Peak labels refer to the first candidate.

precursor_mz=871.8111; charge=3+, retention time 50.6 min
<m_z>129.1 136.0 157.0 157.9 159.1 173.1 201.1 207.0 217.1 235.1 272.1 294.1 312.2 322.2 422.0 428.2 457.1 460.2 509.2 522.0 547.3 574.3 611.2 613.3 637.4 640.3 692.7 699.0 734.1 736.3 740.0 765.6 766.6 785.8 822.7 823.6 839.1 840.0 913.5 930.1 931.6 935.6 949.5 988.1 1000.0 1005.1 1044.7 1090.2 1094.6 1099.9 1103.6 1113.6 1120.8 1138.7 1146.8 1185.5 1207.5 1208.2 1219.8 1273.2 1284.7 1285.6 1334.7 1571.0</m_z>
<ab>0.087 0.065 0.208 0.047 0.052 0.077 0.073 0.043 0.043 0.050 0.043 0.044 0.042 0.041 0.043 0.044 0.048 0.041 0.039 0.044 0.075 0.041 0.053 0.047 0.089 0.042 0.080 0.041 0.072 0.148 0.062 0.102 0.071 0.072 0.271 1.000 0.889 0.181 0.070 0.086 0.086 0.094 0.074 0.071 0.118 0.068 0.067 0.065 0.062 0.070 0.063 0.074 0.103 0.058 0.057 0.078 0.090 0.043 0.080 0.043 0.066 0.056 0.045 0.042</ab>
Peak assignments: y7²⁺ (422.0), y9²⁺ +SS (509.2), y15²⁺ (785.8), y24²⁺ (1207.5), b24²⁺ (1185.5), b25³⁺ +P (823.6), y5-H2O (611.2), y13-H2O²⁺ (692.7), y23-NH3³⁺ or y23-H2O³⁺ (765.6), b10 or y8 (930.1), y18²⁺ or b20²⁺ (935.6)
Peptide: TVTSGGIQSVLPASQLGSSVDTKRPK
Posterior probability: 0.90
Elemental formula: C111H193N33O39
Error: -0.7 ppm
Matched intensity: 27%
Organism: Mus musculus
Precursor neutral mass: 2612.411 Da
Residues the ladder does not order: T1-V2, T3-L11, P12-G17, V20-R24

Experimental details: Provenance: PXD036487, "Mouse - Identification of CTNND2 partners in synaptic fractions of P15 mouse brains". The biological material was derived from Mus musculus. Conditions of this sample: strain: Swiss; material: brain synaptic membrane fraction; time: postnatal day 15. Digestion was done with trypsin. Fragment spectra were generated by HCD and measured on Orbitrap Fusion. Fragment tolerance: 0.5 m/z.